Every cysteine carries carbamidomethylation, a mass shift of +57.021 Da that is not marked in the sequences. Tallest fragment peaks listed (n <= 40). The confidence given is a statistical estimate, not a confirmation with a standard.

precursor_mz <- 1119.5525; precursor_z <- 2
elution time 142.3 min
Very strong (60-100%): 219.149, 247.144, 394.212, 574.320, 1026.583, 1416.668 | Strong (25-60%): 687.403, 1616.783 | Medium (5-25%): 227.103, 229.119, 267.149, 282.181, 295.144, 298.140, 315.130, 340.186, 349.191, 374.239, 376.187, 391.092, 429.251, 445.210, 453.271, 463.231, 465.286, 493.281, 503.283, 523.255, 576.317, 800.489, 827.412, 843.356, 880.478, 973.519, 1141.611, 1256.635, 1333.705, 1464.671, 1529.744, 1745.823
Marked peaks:
a2: 219.15
PE internal: 227.10
VE internal: 229.12
b2: 247.14
FF-CO internal: 267.15
FF internal: 295.14
AEN internal: 315.13
PEI internal: 340.19
y3: 374.24
FVE internal: 376.19
CDD internal: 391.09
b3: 394.21
PEII internal: 453.27
a4: 465.29
b4: 493.28
y4: 503.28
FFVE internal: 523.26
y5: 574.32
y6: 687.40
y7: 800.49
y9: 1026.58
y10: 1141.61
y11: 1256.64
y12: 1416.67
y13: 1529.74
y14: 1616.78
y15: 1745.82
Proposed sequence: VFFVESICDDPEIIAENIK (secure)
Formula: C101H156N22O33S | Monoisotopic mass: 2237.0926 Da | Mass error: -1.0 ppm | Cleavages seen: 14 of 18 | Observed mass: 2237.090 Da | Order not shown by the fragments: V1-F2, P11-E12, N17-K19

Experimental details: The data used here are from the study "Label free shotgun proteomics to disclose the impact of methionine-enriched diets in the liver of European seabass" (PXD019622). Taxonomy: Dicentrarchus labrax. Sample details: material: liver; time: 85 days of feeding. Digestion enzyme: trypsin. The data come from Q Exactive.